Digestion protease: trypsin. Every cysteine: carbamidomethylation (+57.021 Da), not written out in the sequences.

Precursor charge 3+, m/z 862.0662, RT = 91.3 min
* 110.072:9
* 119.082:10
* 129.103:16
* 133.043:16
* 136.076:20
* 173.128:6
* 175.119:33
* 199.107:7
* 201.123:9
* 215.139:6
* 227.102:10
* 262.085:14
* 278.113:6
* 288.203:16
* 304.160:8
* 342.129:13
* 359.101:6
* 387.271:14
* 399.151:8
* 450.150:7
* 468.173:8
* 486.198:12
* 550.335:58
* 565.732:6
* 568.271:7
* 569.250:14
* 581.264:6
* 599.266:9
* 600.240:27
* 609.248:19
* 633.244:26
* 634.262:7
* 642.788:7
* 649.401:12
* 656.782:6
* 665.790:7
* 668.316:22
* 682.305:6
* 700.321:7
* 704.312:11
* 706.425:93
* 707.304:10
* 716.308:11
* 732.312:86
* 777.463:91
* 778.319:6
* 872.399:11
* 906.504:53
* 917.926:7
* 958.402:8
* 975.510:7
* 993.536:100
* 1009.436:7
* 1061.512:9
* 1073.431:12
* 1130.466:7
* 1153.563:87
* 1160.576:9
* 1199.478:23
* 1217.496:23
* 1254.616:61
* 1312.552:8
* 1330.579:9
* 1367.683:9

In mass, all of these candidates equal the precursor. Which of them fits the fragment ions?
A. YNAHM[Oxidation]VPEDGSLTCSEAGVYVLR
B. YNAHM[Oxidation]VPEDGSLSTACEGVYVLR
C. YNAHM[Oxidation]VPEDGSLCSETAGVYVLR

Choose A, YNAHM[Oxidation]VPEDGSLTCSEAGVYVLR. Matched b and y ions: 23 for A, 19 for B and 20 for C.

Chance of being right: 99%
Ions assigned: 993.536 -> y9, 706.425 -> y6, 777.463 -> y7, 1153.563 -> y10, 732.312 -> b6, 1254.616 -> y11, 550.335 -> y4, 906.504 -> y8, 175.119 -> y1, 600.240 -> b11-H2O++, 633.244 -> b5, 1199.478 -> b11-H2O, 1217.496 -> b11, 668.316 -> b6-CH4SO, 136.076 -> Imm-Y, 609.248 -> b11++, 288.203 -> y2, 133.043 -> Imm-C(cam), 387.271 -> y3, 262.085 -> int. TC, 569.250 -> b5-CH4SO, 342.129 -> int. PED, 649.401 -> y5, 1073.431 -> b9, 716.308 -> b13++, 707.304 -> b13-H2O++, 227.102 -> int. PE, 110.072 -> Imm-H, 1330.579 -> b12, 201.123 -> int. SL, 599.266 -> int. PEDGSL, 399.151 -> int. PEDG, 1312.552 -> b12-H2O, 958.402 -> b8, 665.790 -> b12++, 1130.466 -> b10, 199.107 -> int. PE-CO, 917.926 -> y17-H2O++, 1009.436 -> b9-CH4SO, 565.732 -> b10++, 278.113 -> b2, 215.139 -> int. LT, 173.128 -> int. SL-CO, 656.782 -> b12-H2O++